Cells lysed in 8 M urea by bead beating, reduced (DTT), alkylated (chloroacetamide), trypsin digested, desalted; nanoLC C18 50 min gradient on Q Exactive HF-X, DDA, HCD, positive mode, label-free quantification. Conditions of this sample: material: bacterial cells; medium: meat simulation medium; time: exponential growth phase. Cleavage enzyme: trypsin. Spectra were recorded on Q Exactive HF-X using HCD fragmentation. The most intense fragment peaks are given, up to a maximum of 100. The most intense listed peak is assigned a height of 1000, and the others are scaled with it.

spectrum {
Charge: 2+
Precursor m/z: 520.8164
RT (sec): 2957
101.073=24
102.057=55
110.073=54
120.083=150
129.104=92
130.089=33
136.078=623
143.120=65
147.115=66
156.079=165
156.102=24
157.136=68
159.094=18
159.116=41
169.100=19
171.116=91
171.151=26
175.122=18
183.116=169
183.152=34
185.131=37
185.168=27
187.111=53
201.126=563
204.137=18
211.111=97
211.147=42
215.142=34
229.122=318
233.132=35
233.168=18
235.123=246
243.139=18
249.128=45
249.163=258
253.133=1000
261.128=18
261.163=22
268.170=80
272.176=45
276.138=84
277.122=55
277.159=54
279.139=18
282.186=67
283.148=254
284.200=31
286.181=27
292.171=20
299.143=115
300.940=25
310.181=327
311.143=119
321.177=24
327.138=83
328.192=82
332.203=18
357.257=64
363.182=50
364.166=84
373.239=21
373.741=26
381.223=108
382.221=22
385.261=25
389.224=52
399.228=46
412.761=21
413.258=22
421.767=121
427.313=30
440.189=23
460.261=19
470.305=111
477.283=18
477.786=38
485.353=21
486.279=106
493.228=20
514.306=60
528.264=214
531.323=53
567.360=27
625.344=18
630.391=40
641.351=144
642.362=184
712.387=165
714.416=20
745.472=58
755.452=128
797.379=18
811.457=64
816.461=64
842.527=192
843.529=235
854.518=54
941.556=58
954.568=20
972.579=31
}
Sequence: VSVLQELPR
Posterior probability: 0.90
Close rivals: none close
Modifications: none | Theoretical neutral mass: 1039.6026 Da | Explained intensity: 10% | Bond coverage: 8 of 8 | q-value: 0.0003 | Protein match: Aspartate aminotransferase (mtnE, A0A1D2LZ78) | Measured neutral mass: 1039.618 Da
Labelled peaks: 101.073 = immonium Q; 102.057 = immonium E; 159.116 = a2; 169.100 = b2-H2O; 175.122 = y1; 187.111 = b2; 268.170 = b3-H2O; 272.176 = y2; 286.181 = b3; 385.261 = y3; 514.306 = y4; 625.344 = y5-NH3; 642.362 = y5; 755.452 = y6; 854.518 = y7; 941.556 = y8
Another precursor seems to contribute: IYYFEPPYKPLK (3+), giving 147.115 = y1; 277.159 = b2; 357.257 = y3; 485.353 = y4; 745.472 = y6; 842.527 = y7